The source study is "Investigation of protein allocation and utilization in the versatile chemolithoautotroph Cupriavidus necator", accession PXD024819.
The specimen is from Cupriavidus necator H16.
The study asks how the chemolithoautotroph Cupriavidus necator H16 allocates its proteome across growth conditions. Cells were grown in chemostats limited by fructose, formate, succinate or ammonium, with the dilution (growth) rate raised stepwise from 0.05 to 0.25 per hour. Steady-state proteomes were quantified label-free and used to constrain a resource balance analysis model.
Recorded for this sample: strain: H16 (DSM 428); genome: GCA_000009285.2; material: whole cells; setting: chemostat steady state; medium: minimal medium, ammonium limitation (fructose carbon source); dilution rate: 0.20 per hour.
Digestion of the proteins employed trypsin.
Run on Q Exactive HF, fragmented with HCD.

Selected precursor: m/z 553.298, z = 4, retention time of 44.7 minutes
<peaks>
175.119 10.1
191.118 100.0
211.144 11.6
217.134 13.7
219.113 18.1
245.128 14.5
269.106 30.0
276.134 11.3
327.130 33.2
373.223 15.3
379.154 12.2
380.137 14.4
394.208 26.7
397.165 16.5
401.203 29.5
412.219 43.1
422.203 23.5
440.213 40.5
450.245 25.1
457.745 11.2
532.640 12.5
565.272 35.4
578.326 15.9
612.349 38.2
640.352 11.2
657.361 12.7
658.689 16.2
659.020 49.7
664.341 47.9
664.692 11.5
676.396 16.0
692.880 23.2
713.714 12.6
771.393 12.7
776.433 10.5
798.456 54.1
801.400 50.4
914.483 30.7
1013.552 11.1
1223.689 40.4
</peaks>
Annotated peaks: y1 (175.119), y3 (450.245), y4 (565.272), y5 (664.341), y6 (801.400), y6^2+ (401.203), y7 (914.483), y7^2+ (457.745), y8 (1013.552), y10 (1223.689), y10^2+ (612.349), y11^2+ (676.396), y13^2+ (798.456), y13^3+ (532.640), y14^3+ (578.326), y16^3+ (664.692), y17^3+ (713.714), b2 (219.113), a2 (191.118), int. PL (211.144), int. PF-CO (217.134), int. PF (245.128), int. MH (269.106), int. FQ (276.134), int. PFK (373.223), int. QMH (397.165)
Candidate: AFQMHPFKPLVLHVDFQR [confident, 99%]
Formula: C105H156N28O23S; Monoisotopic mass: 2209.1619 Da; Matched intensity: 67%; Cleavages seen: 13 of 17; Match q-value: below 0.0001; From protein: Large ribosomal subunit protein bL25 (rplY, Q0KEP9); Residues: 75-92; Organism: Cupriavidus necator; Stretches of unproven order: Q3-M4, P6-F7, P9-L10, F16-Q17